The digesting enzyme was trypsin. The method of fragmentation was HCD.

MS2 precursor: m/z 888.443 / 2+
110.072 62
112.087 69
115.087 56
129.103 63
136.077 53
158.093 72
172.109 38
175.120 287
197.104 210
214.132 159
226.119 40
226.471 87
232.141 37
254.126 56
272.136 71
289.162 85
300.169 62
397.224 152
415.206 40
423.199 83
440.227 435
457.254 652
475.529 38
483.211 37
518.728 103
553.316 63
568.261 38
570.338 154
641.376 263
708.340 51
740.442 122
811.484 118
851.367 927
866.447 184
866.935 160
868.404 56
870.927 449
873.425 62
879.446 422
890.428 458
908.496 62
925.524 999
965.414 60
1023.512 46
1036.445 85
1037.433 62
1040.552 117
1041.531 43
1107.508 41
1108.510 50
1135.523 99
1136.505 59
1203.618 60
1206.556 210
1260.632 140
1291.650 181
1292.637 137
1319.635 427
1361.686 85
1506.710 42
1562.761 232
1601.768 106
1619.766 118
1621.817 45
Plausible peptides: {"GRGGSTGYDNAVALPAGGR": "very high"}
Calculated mass: 1774.8711 Da | Measured neutral mass: 1774.871 Da | Stretches of unproven order: G1-R2, G3-S5, P15-A16
Marked peaks:
110.072 62 none
112.087 69 R-NH3 immonium
115.087 56 none
129.103 63 none
136.077 53 Y immonium
158.093 72 y1-NH3
172.109 38 none
175.120 287 y1
197.104 210 b2-NH3
214.132 159 b2
226.119 40 int PAG
226.471 87 none
232.141 37 y2
254.126 56 b3-NH3
272.136 71 y3-NH3
289.162 85 y3
300.169 62 none
397.224 152 none
415.206 40 b5
423.199 83 none
440.227 435 y5-NH3
457.254 652 y5
475.529 38 none
483.211 37 b10²⁺
518.728 103 b11²⁺
553.316 63 y6-NH3
568.261 38 b12²⁺
570.338 154 y6
641.376 263 y7
708.340 51 none
740.442 122 y8
811.484 118 y9
851.367 927 b9
866.447 184 none
866.935 160 none
868.404 56 none
870.927 449 none
873.425 62 none
879.446 422 parent-H2O²⁺
890.428 458 none
908.496 62 y10-NH3
925.524 999 y10
965.414 60 b10
1023.512 46 none
1036.445 85 b11
1037.433 62 none
1040.552 117 y11
1041.531 43 none
1107.508 41 none
1108.510 50 none
1135.523 99 b12
1136.505 59 none
1203.618 60 y12
1206.556 210 b13
1260.632 140 y13
1291.650 181 a14
1292.637 137 none
1319.635 427 b14
1361.686 85 y14
1506.710 42 none
1562.761 232 y17
1601.768 106 b18
1619.766 118 none
1621.817 45 none